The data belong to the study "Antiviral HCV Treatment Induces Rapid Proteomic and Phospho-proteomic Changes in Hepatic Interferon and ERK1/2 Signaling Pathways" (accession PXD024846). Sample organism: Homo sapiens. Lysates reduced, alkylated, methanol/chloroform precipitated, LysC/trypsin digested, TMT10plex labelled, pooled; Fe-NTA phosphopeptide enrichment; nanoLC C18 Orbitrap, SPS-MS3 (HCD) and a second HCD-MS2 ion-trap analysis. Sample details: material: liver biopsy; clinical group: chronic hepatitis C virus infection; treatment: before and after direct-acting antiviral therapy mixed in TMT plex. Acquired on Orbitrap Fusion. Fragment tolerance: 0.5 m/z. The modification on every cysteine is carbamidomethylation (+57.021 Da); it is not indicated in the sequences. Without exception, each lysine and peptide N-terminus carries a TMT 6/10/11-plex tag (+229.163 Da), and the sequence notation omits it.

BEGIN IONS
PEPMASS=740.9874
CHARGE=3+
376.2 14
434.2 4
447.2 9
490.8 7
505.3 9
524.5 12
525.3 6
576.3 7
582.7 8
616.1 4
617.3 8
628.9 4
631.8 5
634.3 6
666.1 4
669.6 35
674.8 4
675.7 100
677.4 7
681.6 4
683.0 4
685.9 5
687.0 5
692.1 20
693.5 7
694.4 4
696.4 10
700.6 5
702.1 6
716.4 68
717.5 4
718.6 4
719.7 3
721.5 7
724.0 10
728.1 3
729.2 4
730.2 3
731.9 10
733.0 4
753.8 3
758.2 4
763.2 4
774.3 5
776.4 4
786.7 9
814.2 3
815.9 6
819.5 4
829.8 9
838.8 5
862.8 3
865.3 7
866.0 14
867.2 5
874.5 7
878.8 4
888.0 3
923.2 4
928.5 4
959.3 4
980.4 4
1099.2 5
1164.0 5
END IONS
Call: YSHSYLS[Phospho]DS[Phospho]DTEAK (secure, 98%)
Modified residues: phosphorylation on S7 and phosphorylation on S9
Molecular formula: C84[13C]8H141N19[15N]2O38P2
Calculated monoisotopic mass: 2219.9431 Da
Matched intensity: 18%
Order not shown by the fragments: Y1-H3, S4-L6, S7-D8, S9-D10
Fragment assignments: 376.2: y1; 447.2: y2; 576.3: y3; 582.7: b8-H3PO4^2; 617.3: b3; 631.8: b8^2; 677.4: y4; 724.0: b10-H3PO4^2; 753.8: y11-H3PO4^2; 838.8: b12-H3PO4^2; 866.0: y13-H3PO4^2; 874.5: b13-H3PO4^2; 959.3: y6; 980.4: b6